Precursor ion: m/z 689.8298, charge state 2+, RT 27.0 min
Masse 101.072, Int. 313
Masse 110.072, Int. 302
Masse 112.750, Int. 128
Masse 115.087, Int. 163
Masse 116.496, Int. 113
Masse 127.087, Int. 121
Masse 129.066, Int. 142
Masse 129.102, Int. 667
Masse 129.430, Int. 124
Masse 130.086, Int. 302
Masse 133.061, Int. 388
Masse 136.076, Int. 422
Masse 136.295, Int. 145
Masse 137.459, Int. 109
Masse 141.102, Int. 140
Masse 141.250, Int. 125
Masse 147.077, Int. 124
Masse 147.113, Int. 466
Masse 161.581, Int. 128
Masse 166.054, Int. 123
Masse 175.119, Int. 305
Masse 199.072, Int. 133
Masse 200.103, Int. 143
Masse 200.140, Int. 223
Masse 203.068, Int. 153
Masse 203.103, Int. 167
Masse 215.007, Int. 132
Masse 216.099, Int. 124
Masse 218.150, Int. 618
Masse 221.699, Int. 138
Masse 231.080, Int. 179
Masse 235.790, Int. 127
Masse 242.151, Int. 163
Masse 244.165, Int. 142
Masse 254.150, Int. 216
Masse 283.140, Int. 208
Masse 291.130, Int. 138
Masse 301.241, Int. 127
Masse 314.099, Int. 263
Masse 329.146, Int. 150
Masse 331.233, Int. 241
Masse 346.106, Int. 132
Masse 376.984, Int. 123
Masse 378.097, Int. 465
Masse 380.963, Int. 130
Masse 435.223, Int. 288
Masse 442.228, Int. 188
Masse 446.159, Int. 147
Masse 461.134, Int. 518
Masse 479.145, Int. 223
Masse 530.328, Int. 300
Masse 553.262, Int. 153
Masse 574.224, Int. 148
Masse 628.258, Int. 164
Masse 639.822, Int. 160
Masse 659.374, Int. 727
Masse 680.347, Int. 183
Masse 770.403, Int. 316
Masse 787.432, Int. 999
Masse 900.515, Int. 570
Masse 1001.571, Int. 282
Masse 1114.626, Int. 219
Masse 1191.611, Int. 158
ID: DDM(ox)TLQEAQIAK
Match confidence: 0.99
Could also be: none found
Modified residues: oxidation on M3
Precursor mass error: +0.3 ppm
Share of listed intensity explained: 55%
Backbone bonds with an ion: 8 of 11
Observed mass: 1377.645 Da
Identified fragments: imm Q = 101.07, y1-H2O = 129.10, y1-NH3 = 130.09, y1 = 147.11, internal AQ = 200.10, y2-H2O = 200.14, a2 = 203.07, y2 = 218.15, internal LQ = 242.15, b3-CH4SO = 314.10, internal QEA = 329.15, y3 = 331.23, b3 = 378.10, internal LQEA = 442.23, b4-H2O = 461.13, b4 = 479.15, y5 = 530.33, b5-H2O = 574.22, y6 = 659.37, y7-NH3 = 770.40, y7 = 787.43, y8 = 900.52, y9 = 1001.57

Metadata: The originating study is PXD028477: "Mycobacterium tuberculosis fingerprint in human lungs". Species listed for the study: Homo sapiens and Mycobacterium tuberculosis H37Rv. Sample details: material: exhaled breath condensate; extract: total protein, trypsin digest. The digestion used trypsin. The measurements were made on Q Exactive HF-X.